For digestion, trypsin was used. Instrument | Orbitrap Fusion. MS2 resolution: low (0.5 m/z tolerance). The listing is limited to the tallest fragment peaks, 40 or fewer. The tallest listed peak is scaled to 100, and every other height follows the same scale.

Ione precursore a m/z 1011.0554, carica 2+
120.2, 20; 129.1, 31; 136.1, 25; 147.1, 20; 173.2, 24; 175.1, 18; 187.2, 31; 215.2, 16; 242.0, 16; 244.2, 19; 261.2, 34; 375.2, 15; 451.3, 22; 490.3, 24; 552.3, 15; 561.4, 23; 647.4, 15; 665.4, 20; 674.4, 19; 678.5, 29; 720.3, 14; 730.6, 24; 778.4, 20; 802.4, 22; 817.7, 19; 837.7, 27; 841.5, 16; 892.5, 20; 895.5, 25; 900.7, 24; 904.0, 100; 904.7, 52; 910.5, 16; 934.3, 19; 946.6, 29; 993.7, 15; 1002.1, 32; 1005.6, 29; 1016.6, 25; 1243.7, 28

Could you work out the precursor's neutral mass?
2020.096 Da, found by subtracting 1.00728 from the m/z and multiplying the difference by 2.

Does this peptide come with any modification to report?
Modifications to report: none.

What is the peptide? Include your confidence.
* ITPSEHINIITGALAGTANK: secure

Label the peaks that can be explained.
904.0 = y18 2+, 261.2 = y2, 1002.1 = precursor-H2O 2+, 129.1 = y1-H2O, 187.2 = a2, 1005.6 = b9, 1243.7 = y13, 1016.6 = y11, 490.3 = y5, 561.4 = y6, 802.4 = y9, 892.5 = b8, 778.4 = b7, 665.4 = b6, 147.1 = y1, 244.2 = y2-NH3, 674.4 = y7, 215.2 = b2, 647.4 = b6-H2O

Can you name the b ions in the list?
b2, b6, b7, b8 and b9.

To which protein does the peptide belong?
Acetylglutamate kinase (argB, P57157), residues 66 to 85.

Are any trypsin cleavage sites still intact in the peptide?
No.